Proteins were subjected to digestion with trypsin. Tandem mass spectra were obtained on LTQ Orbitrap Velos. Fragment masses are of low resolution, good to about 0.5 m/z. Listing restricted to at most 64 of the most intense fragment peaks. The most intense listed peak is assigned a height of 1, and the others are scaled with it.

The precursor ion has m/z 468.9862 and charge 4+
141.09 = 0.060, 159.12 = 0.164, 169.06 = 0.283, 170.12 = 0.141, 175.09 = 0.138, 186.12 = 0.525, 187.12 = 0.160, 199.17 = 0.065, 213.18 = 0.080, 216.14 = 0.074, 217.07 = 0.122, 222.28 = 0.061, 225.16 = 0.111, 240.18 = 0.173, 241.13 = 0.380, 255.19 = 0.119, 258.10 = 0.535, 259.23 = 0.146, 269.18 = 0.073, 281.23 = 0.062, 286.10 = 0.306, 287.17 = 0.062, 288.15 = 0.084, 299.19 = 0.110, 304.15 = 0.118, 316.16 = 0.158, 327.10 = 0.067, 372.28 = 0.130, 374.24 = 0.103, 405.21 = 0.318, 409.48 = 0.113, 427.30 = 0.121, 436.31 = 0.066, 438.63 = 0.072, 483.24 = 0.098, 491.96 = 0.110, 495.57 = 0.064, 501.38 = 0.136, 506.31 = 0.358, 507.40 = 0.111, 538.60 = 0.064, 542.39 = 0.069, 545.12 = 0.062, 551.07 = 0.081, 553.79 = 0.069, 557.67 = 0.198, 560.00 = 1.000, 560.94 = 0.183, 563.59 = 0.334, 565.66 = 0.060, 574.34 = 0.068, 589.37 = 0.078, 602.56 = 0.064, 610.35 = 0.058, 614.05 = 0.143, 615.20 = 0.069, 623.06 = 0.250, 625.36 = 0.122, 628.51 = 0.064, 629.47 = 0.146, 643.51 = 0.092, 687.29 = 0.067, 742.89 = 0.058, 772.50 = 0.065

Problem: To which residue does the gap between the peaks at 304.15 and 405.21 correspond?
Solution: Delta = 101.06; match: threonine (T) (residue mass 101.05).

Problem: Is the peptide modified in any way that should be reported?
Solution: None to report.

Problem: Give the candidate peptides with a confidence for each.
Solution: GKWEKPFEVEHTTER, 99%

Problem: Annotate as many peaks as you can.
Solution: {"175.09": "y1", "304.15": "y2", "405.21": "y3", "506.31": "y4", "643.51": "y5", "772.50": "y6", "436.31": "y7^2+", "574.34": "y9^2+", "623.06": "y10^2+", "563.59": "y13^3+", "186.12": "b2", "372.28": "b3", "629.47": "b5", "625.36": "y5-18", "169.06": "b2-17", "483.24": "b4-18", "159.12": "immonium W", "507.40": "y4 iso1"}

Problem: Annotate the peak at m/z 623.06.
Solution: What appears at m/z 623.06 is y10^2+, namely the last 10 residues (PFEVEHTTER), charge 2+.

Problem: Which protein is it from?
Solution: Alpha-1-antiproteinase (P12725), residues 214 to 228; the same sequence is also encoded elsewhere (other genes: 2).

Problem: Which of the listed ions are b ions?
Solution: b2, b3 and b5.